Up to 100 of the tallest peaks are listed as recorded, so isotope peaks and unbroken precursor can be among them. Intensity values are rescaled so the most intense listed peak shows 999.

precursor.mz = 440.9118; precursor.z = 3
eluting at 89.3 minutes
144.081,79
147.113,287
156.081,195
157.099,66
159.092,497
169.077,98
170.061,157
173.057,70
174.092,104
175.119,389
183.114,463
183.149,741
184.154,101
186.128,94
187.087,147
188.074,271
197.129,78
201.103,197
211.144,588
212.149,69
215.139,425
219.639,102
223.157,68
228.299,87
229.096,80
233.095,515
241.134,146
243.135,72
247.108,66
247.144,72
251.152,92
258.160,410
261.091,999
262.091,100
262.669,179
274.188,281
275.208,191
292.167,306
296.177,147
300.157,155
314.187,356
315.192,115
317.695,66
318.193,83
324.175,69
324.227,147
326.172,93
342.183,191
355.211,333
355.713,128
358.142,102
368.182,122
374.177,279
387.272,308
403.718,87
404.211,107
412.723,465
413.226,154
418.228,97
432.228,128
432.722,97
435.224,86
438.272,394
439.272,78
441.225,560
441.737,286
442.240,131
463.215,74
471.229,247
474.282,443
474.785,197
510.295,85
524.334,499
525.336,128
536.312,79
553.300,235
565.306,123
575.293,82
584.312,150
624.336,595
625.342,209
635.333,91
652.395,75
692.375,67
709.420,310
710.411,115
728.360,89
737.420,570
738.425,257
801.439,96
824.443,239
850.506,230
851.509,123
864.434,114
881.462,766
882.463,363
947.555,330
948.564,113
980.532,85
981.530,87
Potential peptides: {"MEIPLLADYKK": "firm"}
Theoretical neutral mass: 1319.7159 Da | Error: -1.8 ppm | Matched intensity: 32% | Bond coverage: 9 of 10 | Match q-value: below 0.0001 | Species: Bombyx mori | Measured neutral mass: 1319.714 Da | Order not fixed by the main ion series: M1-E2
Explained peaks: 261.091 is b2, 624.336 is y5, 737.420 is y6, 233.095 is a2, 474.282 is y8^2, 438.272 is y3, 947.555 is y8, 147.113 is y1, 374.177 is b3, 738.425 is y6 13C, 471.229 is b4, 553.300 is y4, 850.506 is y7, 625.342 is y5 13C, 474.785 is y8^2 13C, 275.208 is y2, 300.157 is internal LAD, 584.312 is b5, 324.227 is internal IPL, 851.509 is y7 13C, 948.564 is y8 13C, 219.639 is y3^2, 510.295 is internal PLLAD, 439.272 is y3 13C

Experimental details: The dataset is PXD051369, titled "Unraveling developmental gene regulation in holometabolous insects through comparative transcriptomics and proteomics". The sample analysed here came from Bombyx mori. Experimental condition: material: whole animal; time: pupa, day 3 post-pupation; stage: pupa. The protease used was trypsin. Mass spectrometer Orbitrap Exploris 480, fragmentation HCD.